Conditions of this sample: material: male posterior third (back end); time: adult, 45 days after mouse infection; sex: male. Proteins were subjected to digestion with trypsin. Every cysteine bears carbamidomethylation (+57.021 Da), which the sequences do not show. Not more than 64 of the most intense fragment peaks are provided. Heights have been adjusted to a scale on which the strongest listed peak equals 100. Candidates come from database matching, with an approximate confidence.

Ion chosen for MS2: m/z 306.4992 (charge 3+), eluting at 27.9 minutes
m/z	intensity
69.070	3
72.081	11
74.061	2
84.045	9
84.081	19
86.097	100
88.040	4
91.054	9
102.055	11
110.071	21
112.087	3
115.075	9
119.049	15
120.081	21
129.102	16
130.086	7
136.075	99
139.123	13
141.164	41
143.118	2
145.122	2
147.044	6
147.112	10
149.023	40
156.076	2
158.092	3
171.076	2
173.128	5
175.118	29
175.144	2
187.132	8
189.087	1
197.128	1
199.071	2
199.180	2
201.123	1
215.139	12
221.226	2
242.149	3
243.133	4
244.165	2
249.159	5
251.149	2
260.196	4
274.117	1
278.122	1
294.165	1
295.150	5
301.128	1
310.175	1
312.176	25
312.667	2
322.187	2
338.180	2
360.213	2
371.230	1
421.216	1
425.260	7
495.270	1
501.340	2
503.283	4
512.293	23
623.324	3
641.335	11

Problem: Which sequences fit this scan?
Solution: YLESLHR
Conf.: 99%
Close rivals: none close

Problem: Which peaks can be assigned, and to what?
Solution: {"175.118": "y1+", "312.176": "y2+", "425.260": "y3+", "512.293": "y4+", "641.335": "y5+", "158.092": "y1-NH3+", "294.165": "y2-H2O+", "295.150": "y2-NH3+", "495.270": "y4-NH3+", "623.324": "y5-H2O+", "249.159": "a2+", "173.128": "internal SL-CO", "201.123": "internal SL", "215.139": "internal LE-CO", "243.133": "internal LE", "251.149": "internal LH", "338.180": "internal SLH", "84.045": "imm(E-H2O)", "86.097": "imm(L/I)", "102.055": "imm(E)", "110.071": "imm(H)", "112.087": "imm(R-NH3)", "136.075": "imm(Y)"}

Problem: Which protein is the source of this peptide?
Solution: Pyruvate dehydrogenase E1 component subunit alpha (G4VT40), residues 63 to 69; number of other genes with the same peptide: 1.